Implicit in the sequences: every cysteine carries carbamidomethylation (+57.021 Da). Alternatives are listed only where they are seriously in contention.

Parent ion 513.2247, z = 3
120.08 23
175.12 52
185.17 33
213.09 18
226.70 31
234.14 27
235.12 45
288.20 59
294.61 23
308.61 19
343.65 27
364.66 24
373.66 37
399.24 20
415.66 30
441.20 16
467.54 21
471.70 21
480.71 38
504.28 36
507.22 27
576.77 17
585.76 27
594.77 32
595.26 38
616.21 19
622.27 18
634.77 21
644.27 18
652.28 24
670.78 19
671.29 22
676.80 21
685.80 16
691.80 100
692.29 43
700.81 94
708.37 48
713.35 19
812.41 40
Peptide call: HPDVEVDGFSELR + a calcium ion in place of two protons (+37.947 Da) (site open) (prob. 0.90)
Measured neutral mass: 1536.652 Da
Ions assigned: 691.80 is y12-H2O(2+), 700.81 is y12(2+), 288.20 is y2, 175.12 is y1, 708.37 is y6, 235.12 is b2, 692.29 is y12-NH3(2+), 504.28 is y4, 594.77 is y10(2+), 415.66 is b7(2+), 585.76 is y10-H2O(2+), 507.22 is prec-H2O(3+), 652.28 is y11(2+), 120.08 is imm. F, 467.54 is y12(3+), 399.24 is y3-H2O, 616.21 is b5, 308.61 is b5(2+), 213.09 is internal-PD

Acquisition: Sample: Homo sapiens. The study asks how G-quadruplex structures in core promoter DNA influence transcription by identifying nuclear proteins that bind a biotin-labeled G4-forming core promoter DNA. Pull-downs with HEK293T nuclear extract were done with or without the G4-stabilizing ligand TMPyP4 (20 µM). Cleavage enzyme: trypsin. The peptide ions were fragmented by HCD; the mass spectrometer was Orbitrap Exploris 480.